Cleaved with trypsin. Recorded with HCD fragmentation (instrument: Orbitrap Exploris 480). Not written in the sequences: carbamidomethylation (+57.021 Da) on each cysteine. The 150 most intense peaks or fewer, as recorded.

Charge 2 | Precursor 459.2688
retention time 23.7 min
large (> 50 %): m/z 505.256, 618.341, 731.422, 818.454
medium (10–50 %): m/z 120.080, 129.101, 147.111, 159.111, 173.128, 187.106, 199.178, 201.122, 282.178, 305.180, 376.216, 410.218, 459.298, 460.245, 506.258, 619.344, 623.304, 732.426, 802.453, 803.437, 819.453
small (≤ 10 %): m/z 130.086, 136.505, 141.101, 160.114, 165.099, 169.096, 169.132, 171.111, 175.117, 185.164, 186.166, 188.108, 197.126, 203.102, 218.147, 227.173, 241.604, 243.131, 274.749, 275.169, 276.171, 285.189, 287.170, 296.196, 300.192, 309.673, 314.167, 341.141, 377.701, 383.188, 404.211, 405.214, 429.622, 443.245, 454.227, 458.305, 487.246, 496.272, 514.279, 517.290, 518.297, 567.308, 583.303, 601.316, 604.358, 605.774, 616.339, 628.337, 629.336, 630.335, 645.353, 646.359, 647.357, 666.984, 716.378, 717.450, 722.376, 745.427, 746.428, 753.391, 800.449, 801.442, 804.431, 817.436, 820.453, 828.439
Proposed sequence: VSLIEASAK
P(correct): 99%
Alternatives: none
PTMs: none | Elemental formula: C40H72N10O14 | Monoisotopic mass: 916.5229 Da | Mass error: +0.1 ppm | Matched intensity: 68% | Backbone bonds with an ion: 8 of 8 | Measured neutral mass: 916.523 Da | Stretches of unproven order: none
Fragment annotation:
129.101  y1-H2O
130.086  y1-NH3
147.111  y1
159.111  a2
160.114  a2 isotope
169.096  b2-H2O
187.106  b2
188.108  b2 isotope
199.178  internal LI-CO
201.122  y2-NH3
218.147  y2
227.173  internal LI
243.131  internal IE
282.178  b3-H2O
287.170  y3-H2O
300.192  b3
305.180  y3
309.673  y6^2+
314.167  internal IEA
376.216  y4
443.245  internal SLIE
487.246  y5-H2O
505.256  y5
506.258  y5 isotope
601.316  y6-NH3
618.341  y6
619.344  y6 isotope
731.422  y7
732.426  y7 isotope
800.449  y8-H2O
818.454  y8
819.453  y8 isotope
820.453  y8 2nd isotope
Likely interfering peptide: LGVQIEGAK (2+, m/z 457.77): b2 171.111, y3 275.169, y4 404.211, y5 517.290, y6 645.353, y8 801.442